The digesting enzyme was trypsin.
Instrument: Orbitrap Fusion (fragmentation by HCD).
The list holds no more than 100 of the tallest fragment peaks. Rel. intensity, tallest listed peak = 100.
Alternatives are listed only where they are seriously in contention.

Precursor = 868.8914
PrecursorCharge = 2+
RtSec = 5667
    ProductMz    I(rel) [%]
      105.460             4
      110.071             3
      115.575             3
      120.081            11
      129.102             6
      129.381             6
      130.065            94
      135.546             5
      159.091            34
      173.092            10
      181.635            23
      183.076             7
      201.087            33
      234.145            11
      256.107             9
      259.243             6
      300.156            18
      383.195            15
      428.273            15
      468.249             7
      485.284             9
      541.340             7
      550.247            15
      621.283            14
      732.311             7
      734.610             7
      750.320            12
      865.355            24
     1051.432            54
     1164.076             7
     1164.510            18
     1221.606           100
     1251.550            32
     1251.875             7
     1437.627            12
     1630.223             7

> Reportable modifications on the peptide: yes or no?
No reportable modification.

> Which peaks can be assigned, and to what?
y2 +SK	234.15
y5 +NSD	550.25
y6 +A	621.28
y7 +E	750.32
y8 +D	865.36
y9 +W	1051.43
y10 +I	1164.51
y11 +S	1251.55
y12 +W	1437.63
b2 +EA	201.09
b3 +V	300.16
y1-18	129.10
y7-18	732.31
b2-18	183.08
a2	173.09
imm W	159.09

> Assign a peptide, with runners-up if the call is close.
EAVWSIWDEANSDSK
Conf.: 99%

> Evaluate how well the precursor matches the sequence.
Calc. m/z 868.8917, error -0.4 ppm.